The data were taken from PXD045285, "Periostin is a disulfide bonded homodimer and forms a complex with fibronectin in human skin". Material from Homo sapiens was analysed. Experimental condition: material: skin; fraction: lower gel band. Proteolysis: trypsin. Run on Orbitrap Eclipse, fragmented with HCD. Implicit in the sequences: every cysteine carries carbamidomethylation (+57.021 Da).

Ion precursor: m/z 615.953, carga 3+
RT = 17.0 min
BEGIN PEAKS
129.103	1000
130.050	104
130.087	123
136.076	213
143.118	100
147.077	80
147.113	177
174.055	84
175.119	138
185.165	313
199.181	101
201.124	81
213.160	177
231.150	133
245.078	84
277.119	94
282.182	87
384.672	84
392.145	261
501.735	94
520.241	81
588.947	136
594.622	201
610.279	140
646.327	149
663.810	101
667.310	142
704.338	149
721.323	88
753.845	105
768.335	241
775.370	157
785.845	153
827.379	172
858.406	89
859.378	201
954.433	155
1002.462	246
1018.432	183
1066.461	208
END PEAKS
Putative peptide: KFEDFLGSM[Oxidation]ENNRDK, probability 0.99
Modifications: oxidation on M9
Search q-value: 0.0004
Protein match: Spectrin beta chain, erythrocytic (SPTB, P11277)
Stretches of unproven order: G7-M9, N11-D14
Peak annotations: 147.113 is y1, 646.327 is y5, 775.370 is y6, 1066.461 is y9, 663.810 is y11²⁺, 721.323 is y12²⁺, 785.845 is y13²⁺, 859.378 is y14²⁺, 520.241 is b4, 667.310 is b5, 129.103 is y1-H2O, 130.087 is y1-NH3, 858.406 is y7-CH4SO, 1002.462 is y9-CH4SO, 753.845 is y13-CH4SO²⁺, 827.379 is y14-CH4SO²⁺, 594.622 is precursor-CH4SO³⁺, 610.279 is precursor-NH3³⁺, 392.145 is int. FED